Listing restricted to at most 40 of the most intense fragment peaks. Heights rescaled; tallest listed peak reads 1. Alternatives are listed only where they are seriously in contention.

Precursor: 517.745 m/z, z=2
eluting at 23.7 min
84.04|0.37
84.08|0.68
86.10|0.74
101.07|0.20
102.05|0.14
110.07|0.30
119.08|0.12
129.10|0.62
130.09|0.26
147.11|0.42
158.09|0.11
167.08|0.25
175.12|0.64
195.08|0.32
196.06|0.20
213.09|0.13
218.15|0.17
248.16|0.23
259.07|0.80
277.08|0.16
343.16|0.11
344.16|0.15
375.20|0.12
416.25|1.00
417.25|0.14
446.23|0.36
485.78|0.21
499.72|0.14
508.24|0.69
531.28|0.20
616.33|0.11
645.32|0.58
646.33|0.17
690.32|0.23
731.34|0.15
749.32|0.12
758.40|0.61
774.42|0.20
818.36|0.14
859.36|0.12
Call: EM[Oxidation]INDPATK (almost certain, 99%)
PTMs: oxidation on M2 | Calculated monoisotopic mass: 1033.4750 Da | Intensity explained: 57% | Bonds covered: 6 of 8 | Source protein: Citrate synthase (RAM_43260, A0A9R0P6E0) | Protein positions: 408-416 | Neutral mass: 1033.475 Da | Order not fixed by the main ion series: E1-M2, P6-A7
Fragment assignments: {"147.11": "y1+", "248.16": "y2+", "416.25": "y4+", "531.28": "y5+", "645.32": "y6+", "758.40": "y7+", "277.08": "b2+", "129.10": "y1-H2O+", "130.09": "y1-NH3+", "213.09": "b2-CH4SO+", "259.07": "b2-H2O+", "102.05": "a1+", "343.16": "internal-IND", "84.04": "imm(E-H2O)", "84.08": "imm(K-NH3)", "86.10": "imm(L/I)"}

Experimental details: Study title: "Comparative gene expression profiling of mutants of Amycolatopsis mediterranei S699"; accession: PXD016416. Taxon: Amycolatopsis mediterranei S699. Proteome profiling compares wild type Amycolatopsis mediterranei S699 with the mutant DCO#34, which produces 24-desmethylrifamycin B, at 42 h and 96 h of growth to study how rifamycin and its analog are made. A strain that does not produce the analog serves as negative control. The sample: material: cells. Digested with trypsin. These spectra were measured on Q Exactive.